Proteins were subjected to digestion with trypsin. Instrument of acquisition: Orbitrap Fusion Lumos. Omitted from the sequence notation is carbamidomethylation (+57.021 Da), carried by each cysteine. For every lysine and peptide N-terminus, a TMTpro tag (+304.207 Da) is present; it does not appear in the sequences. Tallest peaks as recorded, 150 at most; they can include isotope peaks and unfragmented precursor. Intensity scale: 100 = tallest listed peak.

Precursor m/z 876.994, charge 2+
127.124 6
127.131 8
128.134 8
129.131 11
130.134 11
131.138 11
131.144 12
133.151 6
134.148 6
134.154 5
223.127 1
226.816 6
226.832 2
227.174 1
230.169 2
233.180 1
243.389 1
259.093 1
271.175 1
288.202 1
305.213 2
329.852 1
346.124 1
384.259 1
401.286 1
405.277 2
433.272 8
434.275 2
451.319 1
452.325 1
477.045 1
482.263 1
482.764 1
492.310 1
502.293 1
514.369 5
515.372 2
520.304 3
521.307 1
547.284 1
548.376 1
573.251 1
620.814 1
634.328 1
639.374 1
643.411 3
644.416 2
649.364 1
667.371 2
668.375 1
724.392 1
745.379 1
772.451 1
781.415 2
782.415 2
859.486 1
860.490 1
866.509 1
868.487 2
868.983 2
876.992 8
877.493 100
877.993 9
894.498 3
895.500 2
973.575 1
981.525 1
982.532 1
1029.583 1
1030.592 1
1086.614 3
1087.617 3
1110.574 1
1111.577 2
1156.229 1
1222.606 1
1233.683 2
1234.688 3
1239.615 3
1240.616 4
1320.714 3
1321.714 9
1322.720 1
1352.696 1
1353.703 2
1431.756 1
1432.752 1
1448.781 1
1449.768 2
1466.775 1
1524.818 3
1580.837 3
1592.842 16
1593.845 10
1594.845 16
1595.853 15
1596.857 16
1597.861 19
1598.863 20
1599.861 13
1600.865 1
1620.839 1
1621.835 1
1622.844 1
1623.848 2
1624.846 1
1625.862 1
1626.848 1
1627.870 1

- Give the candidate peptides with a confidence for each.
  1) QSFGGLSEEILLR (confident, 99%)

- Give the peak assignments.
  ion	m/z
tag reporter	131.14
tag reporter	129.13
tag reporter	130.13
tag reporter	131.14
b(1)	433.27
tag reporter	128.13
parent++	876.99
tag reporter	127.13
tag reporter	133.15
tag reporter	134.15
tag reporter	127.12
tag reporter	134.15
y(4)	514.37
y(12)	1320.71
y(5)	643.41
y(10) M+1	1087.62
y(10)	1086.61
b(6)	894.50
b(2)	520.30
b(9)	1239.62
parent-NH3++	868.49
y(5) M+1	644.42
a(1)	405.28
b(10) M+1	1353.70
b(5)	781.42
whole tag	305.21
b(6) M+1	895.50
b(8) M+1	1111.58
b(1) M+1	434.28
parent-NH3++ M+1	868.98
b(5) M+1	782.42
b(3)	667.37
y(11)	1233.68
y(4) M+1	515.37
b(8)	1110.57
y(7)	859.49
y(2)-NH3	271.18
b(10)	1352.70
b(4)	724.39
y(2)	288.20
a(3)	639.37
b(2) M+1	521.31
y(7) M+1	860.49
y(9)	1029.58
y(3)	401.29
b(7)	981.53
b(3) M+1	668.38
b(3)-H2O	649.36
y(3)-NH3	384.26
internal SEE	346.12
a(2)	492.31
a(6)	866.51
y(6)	772.45
b(2)-H2O	502.29

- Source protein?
  2-oxoisovalerate dehydrogenase subunit alpha (Bd0972, Q6MP90), residues 45 to 57.

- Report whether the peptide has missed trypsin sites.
  No missed sites.

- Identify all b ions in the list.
  b1, b2, b3, b4, b5, b6, b7, b8, b9 and b10.